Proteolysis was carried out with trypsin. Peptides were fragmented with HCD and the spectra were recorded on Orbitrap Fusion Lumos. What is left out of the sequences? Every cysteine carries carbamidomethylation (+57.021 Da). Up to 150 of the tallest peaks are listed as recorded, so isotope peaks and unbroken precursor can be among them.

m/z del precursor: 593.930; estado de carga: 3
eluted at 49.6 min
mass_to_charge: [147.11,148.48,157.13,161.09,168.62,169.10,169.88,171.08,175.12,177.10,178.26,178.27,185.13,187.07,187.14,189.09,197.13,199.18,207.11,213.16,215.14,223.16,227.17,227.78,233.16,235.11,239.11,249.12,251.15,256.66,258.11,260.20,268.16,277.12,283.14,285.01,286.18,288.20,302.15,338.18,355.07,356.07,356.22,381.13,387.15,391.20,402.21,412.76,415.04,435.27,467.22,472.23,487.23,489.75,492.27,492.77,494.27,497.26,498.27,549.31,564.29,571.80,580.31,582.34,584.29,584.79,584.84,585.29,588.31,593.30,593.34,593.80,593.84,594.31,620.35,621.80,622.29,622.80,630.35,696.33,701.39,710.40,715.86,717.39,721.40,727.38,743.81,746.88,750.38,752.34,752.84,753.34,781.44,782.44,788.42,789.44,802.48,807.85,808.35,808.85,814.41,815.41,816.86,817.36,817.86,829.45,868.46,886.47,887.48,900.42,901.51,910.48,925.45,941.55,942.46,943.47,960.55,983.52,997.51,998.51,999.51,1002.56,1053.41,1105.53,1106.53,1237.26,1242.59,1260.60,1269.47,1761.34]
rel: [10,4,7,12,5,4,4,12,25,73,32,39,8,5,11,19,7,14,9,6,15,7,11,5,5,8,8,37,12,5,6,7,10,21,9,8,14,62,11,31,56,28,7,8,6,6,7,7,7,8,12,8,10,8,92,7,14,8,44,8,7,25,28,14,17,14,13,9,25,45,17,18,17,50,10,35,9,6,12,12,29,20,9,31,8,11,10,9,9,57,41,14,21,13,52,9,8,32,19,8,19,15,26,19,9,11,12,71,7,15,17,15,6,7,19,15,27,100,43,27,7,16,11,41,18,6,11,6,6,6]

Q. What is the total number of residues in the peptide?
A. It contains 13 residues.

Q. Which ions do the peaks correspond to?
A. 175.12 = y1, 249.12 = a2, 277.12 = b2, 338.18 = y2, 467.22 = y3, 580.31 = y4, 621.80 = y9++, 727.38 = y5, 752.34 = y11++, 752.84 = y11++ isotope, 753.34 = y11++ 2nd isotope, 807.85 = y12-H2O++, 808.35 = y12-H2O++ isotope, 808.85 = y12-H2O++ 2nd isotope, 814.41 = y6, 815.41 = y6 isotope, 816.86 = y12++, 817.36 = y12++ isotope, 817.86 = y12++ 2nd isotope, 942.46 = y7, 943.47 = y7 isotope, 1053.41 = b8, 1105.53 = y8, 1106.53 = y8 isotope, 1242.59 = y9

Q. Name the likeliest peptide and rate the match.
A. {"FECTHYQSFLEYR": "confident, 99%"}
Probable second peptide in the scan: IATLASGLEVGR, 2+, precursor 593.84. Ions: 185.13 = b2, 286.18 = b3, 630.35 = y6, 717.39 = y7, 788.42 = y8, 901.51 = y9, 1002.56 = y10